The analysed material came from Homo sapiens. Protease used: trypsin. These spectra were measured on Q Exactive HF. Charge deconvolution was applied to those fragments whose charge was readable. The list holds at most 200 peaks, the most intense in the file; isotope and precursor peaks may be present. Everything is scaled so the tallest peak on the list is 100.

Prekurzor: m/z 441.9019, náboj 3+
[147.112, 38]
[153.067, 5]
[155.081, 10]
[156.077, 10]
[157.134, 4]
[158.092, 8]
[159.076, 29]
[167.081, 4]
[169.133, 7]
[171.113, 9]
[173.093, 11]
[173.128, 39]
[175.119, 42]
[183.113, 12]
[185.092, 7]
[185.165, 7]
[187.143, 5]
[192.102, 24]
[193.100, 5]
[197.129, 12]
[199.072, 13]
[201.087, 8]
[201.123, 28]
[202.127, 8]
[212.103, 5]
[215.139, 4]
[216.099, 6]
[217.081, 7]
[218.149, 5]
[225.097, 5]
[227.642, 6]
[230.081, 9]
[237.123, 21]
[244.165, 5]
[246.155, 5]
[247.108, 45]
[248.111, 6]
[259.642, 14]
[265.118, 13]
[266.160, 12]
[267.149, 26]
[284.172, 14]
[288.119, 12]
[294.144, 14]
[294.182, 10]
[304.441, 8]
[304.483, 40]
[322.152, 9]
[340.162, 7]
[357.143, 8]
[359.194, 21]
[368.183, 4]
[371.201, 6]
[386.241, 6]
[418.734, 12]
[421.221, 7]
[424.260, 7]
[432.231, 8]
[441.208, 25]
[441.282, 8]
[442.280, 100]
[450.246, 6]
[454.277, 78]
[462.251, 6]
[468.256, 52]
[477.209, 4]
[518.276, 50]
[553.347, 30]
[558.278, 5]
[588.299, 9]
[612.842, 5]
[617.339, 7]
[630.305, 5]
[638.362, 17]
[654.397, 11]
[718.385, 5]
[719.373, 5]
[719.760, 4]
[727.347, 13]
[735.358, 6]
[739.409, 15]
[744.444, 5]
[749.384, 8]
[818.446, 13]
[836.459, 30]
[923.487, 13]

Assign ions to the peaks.
y(4): 468.256
a(2): 173.128
y(1): 147.112
y(8): 836.459
b(2): 201.123
y(2)-NH3: 267.149
y(6): 638.362
y(7): 739.409
y(2): 284.172
y(9): 923.487
y(8)-H2O: 818.446
b(2)-H2O: 183.113
internal SAE: 288.119
y(2)-H2O: 266.160
y(8)(2+): 418.734
internal PSH: 322.152
b(2) isotope: 202.127
y(3): 371.201
y(4)-H2O: 450.246
y(9)(2+): 462.251
a(3): 244.165

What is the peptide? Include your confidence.
ISAESPTGLPSHK
Est. probability: 99%
Lower-ranked matches: none

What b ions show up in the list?
b2.

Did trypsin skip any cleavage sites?
Zero missed sites.

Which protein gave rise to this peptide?
Synaptotagmin-like protein 4 (SYTL4, Q96C24), residues 484 to 496.

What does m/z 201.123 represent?
m/z 201.123 represents b(2), namely the first 2 residues (IS), charge 1+.